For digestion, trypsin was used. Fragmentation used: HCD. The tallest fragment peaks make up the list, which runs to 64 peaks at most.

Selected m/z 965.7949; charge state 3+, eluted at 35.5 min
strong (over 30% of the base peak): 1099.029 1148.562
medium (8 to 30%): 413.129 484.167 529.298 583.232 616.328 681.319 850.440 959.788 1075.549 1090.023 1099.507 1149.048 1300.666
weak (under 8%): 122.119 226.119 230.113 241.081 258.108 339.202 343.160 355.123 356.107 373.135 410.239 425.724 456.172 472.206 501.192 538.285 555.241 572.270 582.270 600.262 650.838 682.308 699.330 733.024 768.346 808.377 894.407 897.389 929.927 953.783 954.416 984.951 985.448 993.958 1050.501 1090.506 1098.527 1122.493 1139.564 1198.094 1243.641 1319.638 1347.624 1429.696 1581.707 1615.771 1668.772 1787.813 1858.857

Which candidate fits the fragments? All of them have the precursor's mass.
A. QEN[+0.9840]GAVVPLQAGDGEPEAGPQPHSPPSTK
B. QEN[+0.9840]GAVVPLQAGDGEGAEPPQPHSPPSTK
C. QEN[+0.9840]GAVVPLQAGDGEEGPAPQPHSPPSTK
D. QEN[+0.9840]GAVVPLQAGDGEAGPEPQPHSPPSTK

C

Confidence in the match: 0.99
What each peak is:
226.119  int. PQ
230.113  a2
241.081  b2-NH3
258.108  b2
339.202  int. PLQ
343.160  int. N[+0.9840]GAV
355.123  b3-H2O
356.107  b3-NH3
373.135  b3
410.239  int. PLQA
413.129  b4-NH3
425.724  y8^2
484.167  b5-NH3
501.192  b5
529.298  y5
538.285  y10^2
572.270  a6
583.232  b6-NH3
600.262  b6
616.328  y6
650.838  y13^2
681.319  b7-H2O
682.308  b7-NH3
699.330  b7
850.440  y8
894.407  y18^2
929.927  y19^2
959.788  p-H2O^3
984.951  y20-H2O^2
985.448  y20-NH3^2
993.958  y20^2
1050.501  y21^2
1075.549  y10
1090.023  y22-H2O^2
1090.506  y22-NH3^2
1099.029  y22^2
1139.564  y23-H2O^2
1148.562  y23^2
1198.094  y24^2
1243.641  y12
1300.666  y13
1319.638  y27^2
1429.696  y14
1615.771  y16
1787.813  y18
1858.857  y19